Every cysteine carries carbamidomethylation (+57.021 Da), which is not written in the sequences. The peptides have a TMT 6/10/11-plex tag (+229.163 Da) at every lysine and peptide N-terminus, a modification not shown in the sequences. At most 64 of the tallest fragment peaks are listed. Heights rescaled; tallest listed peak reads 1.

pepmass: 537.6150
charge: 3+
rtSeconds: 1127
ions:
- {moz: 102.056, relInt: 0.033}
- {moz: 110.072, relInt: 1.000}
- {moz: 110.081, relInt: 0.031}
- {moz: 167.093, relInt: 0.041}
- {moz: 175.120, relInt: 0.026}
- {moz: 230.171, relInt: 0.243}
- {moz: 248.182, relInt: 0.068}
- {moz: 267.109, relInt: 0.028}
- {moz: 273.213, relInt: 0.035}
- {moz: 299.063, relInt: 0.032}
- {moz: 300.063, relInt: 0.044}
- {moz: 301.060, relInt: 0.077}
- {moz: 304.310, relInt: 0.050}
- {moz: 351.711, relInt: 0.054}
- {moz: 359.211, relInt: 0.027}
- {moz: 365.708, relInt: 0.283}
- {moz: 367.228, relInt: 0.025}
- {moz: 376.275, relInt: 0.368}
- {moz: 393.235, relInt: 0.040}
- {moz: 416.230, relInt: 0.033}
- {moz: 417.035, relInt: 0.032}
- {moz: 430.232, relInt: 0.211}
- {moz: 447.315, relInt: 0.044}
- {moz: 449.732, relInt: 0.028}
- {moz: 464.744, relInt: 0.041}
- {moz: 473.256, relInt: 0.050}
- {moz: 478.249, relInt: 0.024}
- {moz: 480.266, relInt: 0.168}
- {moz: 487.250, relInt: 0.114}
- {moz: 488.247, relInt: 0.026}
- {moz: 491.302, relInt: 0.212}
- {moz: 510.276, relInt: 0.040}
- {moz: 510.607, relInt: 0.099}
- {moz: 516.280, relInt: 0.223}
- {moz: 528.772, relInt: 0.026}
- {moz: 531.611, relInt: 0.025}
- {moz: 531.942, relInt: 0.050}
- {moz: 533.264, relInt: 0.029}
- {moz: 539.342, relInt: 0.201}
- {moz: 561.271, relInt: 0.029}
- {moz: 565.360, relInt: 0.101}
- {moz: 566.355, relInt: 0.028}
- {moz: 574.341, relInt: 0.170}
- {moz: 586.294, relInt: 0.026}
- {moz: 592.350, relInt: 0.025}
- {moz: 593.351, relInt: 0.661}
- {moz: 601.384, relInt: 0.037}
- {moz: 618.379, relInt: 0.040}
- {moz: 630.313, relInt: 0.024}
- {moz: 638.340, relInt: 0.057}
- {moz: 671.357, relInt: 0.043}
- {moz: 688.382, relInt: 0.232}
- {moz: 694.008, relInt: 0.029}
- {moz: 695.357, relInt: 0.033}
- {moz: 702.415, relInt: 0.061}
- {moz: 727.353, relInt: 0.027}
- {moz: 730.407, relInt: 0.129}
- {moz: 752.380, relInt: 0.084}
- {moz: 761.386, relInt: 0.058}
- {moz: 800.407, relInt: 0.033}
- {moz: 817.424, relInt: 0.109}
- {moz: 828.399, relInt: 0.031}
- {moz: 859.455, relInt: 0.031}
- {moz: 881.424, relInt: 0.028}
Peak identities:
376.275  y1
491.302  y2
638.340  y3
752.380  y4
881.424  y5
393.235  b1
480.266  b2
593.351  b3
730.407  b4
365.708  b4^2
859.455  b5
430.232  b5^2
487.250  b6^2
574.341  y3-64
688.382  y4-64
817.424  y5-64
478.249  b6-18^2
565.360  a3
702.415  a4
516.280  precursor-64^3
531.611  precursor-18^3
531.942  precursor-17^3
267.109  internal HE
102.056  imm. E
110.072  imm. H
230.171  tag ion
Peptide matches: {"YSLHENM(ox)DK": "firm, 99%"}
Calculated monoisotopic mass: 1609.8176 Da | Measured neutral mass: 1609.823 Da | Stretches of unproven order: none

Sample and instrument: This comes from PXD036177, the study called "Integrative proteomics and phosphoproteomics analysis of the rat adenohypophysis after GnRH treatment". Organism(s): Rattus norvegicus. Recorded for this sample: material: adenohypophysis; multiplexed conditions: negative control and GnRH (gonadorelin) treated. Proteins were cut into peptides with trypsin. Mass spectrometer Q Exactive HF, fragmentation HCD.